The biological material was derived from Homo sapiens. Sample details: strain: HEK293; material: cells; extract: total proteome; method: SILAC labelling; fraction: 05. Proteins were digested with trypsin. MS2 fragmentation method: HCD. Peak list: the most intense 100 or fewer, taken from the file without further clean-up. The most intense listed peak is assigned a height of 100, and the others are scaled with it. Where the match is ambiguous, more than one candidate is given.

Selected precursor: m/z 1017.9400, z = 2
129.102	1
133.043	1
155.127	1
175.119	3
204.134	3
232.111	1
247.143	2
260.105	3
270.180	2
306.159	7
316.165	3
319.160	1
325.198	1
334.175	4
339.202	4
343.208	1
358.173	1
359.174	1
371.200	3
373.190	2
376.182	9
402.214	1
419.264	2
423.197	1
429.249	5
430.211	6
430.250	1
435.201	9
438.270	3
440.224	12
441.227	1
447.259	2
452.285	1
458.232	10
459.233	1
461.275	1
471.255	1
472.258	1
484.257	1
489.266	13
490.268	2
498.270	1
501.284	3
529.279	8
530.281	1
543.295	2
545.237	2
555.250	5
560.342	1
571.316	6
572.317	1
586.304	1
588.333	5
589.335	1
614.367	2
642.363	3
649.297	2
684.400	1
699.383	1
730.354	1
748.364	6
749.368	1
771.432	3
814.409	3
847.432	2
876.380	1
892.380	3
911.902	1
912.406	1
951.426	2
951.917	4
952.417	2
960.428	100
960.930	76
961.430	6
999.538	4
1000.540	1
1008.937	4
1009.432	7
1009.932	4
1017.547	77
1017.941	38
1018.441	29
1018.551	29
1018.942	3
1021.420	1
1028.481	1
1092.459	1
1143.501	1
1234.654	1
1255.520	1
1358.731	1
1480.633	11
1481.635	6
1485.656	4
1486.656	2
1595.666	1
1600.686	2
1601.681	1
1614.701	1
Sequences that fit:
1. DPARDPQYAENEVDEMR (very strong, 99%)
Chemical formula: C83H127N25O33S
Protein: Cytoplasmic dynein 2 light intermediate chain 1 (DYNC2LI1, Q8TCX1)
Position in protein: 310-326
Assignments: 960.428 -> y16++ | 960.930 -> y16++ M+1 | 1017.941 -> precursor++ | 1018.441 -> precursor++ M+1 | 440.224 -> b4+ | 1480.633 -> y12+ | 435.201 -> y3+ | 1009.432 -> precursor-NH3++ | 306.159 -> y2+ | 1481.635 -> y12+ M+1 | 961.430 -> y16++ M+2 | 555.250 -> b5+ | 951.917 -> y16-NH3++ | 1008.937 -> precursor-H2O++ | 1009.932 -> precursor-NH3++ M+1 | 1485.656 -> b13+ | 175.119 -> y1+ | 1018.942 -> precursor++ M+2 | 892.380 -> y7+ | 952.417 -> y16-NH3++ M+1 | 1600.686 -> b14+ | 951.426 -> y16-H2O++ | 1486.656 -> b13+ M+1 | 649.297 -> y5+ | 912.406 -> y15++ M+1 | 423.197 -> b4-NH3+ | 911.902 -> y15++ | 1595.666 -> y13+ | 1092.459 -> y9+ | 1601.681 -> b14+ M+1 | 876.380 -> y14++ | 441.227 -> b4+ M+1 | 325.198 -> int PAR | 1255.520 -> y10+ | 1143.501 -> b10+ | 1021.420 -> y8+